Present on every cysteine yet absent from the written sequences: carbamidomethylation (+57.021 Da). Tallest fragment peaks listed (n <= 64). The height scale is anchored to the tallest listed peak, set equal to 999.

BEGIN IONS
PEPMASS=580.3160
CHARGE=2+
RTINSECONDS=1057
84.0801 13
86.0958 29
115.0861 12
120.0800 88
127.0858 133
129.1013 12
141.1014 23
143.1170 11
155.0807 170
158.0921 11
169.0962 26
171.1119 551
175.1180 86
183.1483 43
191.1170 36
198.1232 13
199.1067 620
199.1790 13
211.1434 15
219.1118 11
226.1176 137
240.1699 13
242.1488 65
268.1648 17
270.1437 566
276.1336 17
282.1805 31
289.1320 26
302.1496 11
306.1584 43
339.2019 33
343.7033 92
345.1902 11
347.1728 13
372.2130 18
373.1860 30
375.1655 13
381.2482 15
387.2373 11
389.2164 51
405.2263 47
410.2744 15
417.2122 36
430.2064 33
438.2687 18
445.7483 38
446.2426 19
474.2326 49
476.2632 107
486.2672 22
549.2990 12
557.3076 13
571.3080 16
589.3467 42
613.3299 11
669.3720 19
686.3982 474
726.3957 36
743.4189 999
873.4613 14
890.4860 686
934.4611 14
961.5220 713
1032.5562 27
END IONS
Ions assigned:
ion	m/z
y1	175.1180
y2	306.1584
y3	405.2263
y4	476.2632
y5	589.3467
y6	686.3982
y6++	343.7033
y7	743.4189
y7++	372.2130
y8	890.4860
y8++	445.7483
y9	961.5220
y10	1032.5562
b2	199.1067
b3	270.1437
b4	417.2122
b5	474.2326
y1-NH3	158.0921
y2-NH3	289.1320
y6-NH3	669.3720
y7-NH3	726.3957
y8-NH3	873.4613
a2	171.1119
a3	242.1488
a4	389.2164
precursor-H2O++	571.3080
GP-CO internal	127.0858
GP internal	155.0807
PI-CO internal	183.1483
AF-CO internal	191.1170
PI internal	211.1434
AF internal	219.1118
GPI internal	268.1648
AFG internal	276.1336
PIA internal	282.1805
FGP internal	302.1496
GPIA internal	339.2019
AAFG internal	347.1728
AFGP internal	373.1860
PIAV internal	381.2482
L/I immonium	86.0958
F immonium	120.0800
Plausible peptides:
  (+26.02)-TAAFGPIAVMR: good, 85%
PTMs: an acetaldehyde adduct on the N-terminus; Monoisotopic mass: 1158.6219 Da; Error: -3.9 ppm; Intensity explained: 93%; Neutral mass: 1158.617 Da

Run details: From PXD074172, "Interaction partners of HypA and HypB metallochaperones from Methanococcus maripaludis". Species: Methanococcus maripaludis. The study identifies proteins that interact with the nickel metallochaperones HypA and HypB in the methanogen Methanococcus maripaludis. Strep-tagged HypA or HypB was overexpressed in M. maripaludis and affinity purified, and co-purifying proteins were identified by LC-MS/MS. Conditions of this sample: material: Strep-Tactin affinity-purified protein complexes. The digestion used trypsin. Instrument for these spectra: Orbitrap Fusion Lumos.